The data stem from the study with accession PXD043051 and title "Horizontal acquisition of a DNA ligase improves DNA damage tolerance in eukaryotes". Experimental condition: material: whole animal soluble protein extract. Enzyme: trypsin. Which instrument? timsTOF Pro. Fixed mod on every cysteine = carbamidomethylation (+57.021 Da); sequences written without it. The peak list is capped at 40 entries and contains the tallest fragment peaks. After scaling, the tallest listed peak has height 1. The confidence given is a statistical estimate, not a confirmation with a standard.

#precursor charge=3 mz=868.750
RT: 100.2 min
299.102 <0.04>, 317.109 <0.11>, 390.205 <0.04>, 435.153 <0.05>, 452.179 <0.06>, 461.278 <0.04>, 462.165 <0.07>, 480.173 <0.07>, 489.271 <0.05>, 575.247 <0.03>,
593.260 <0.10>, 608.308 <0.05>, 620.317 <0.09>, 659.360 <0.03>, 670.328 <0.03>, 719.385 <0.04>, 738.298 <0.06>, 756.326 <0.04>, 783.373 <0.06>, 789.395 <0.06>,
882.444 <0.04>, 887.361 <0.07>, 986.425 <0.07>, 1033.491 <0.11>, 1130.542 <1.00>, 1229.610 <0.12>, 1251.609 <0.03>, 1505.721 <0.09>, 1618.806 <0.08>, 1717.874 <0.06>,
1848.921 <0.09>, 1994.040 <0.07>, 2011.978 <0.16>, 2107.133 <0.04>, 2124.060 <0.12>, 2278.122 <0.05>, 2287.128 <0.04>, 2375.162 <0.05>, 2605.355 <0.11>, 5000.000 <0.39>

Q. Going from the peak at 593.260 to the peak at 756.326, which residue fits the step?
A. A difference of 163.066 is observed; it matches tyrosine (Y), residue mass 163.063.

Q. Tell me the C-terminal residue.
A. R (arginine).

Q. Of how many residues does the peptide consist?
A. Its length is 22 residues.

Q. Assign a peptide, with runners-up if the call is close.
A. DNSYLYMVLEFVPGGEMFSHLR [secure]

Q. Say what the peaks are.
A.
299.102	b3-H2O
317.109	b3
390.205	internal LEF
452.179	a4
462.165	b4-H2O
480.173	b4
489.271	internal VLEF
575.247	b5-H2O
593.260	b5
659.360	y5
756.326	b6
887.361	b7
986.425	b8
1033.491	y9
1130.542	y10
1229.610	y11
1505.721	y13
1618.806	y14
1717.874	y15
1848.921	y16
2011.978	y17
2375.162	y20